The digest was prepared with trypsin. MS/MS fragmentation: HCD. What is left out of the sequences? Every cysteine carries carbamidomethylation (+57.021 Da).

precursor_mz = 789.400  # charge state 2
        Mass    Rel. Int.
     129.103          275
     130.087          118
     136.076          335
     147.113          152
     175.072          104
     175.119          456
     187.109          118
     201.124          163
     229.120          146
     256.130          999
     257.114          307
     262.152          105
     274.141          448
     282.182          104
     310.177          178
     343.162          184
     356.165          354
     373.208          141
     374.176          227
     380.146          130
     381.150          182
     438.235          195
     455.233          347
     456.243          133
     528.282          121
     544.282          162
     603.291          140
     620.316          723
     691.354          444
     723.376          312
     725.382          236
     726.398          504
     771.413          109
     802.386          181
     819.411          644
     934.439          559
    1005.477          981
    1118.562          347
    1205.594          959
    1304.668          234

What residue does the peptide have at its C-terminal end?
R (arginine).

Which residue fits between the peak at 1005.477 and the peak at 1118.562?
Gap 113.085: leucine or isoleucine (L/I), residue mass 113.084.

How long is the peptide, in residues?
The peptide has 15 residues.

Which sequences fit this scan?
* SSVVSLADQAPNFSR (prob. 99%)

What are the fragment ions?
175.119 -> y1, 262.152 -> y2, 620.316 -> y5, 691.354 -> y6, 819.411 -> y7, 934.439 -> y8, 1005.477 -> y9, 1118.562 -> y10, 1205.594 -> y11, 1304.668 -> y12, 175.072 -> b2, 274.141 -> b3, 373.208 -> b4, 802.386 -> y7-NH3, 256.130 -> b3-H2O, 187.109 -> SV internal, 201.124 -> SL internal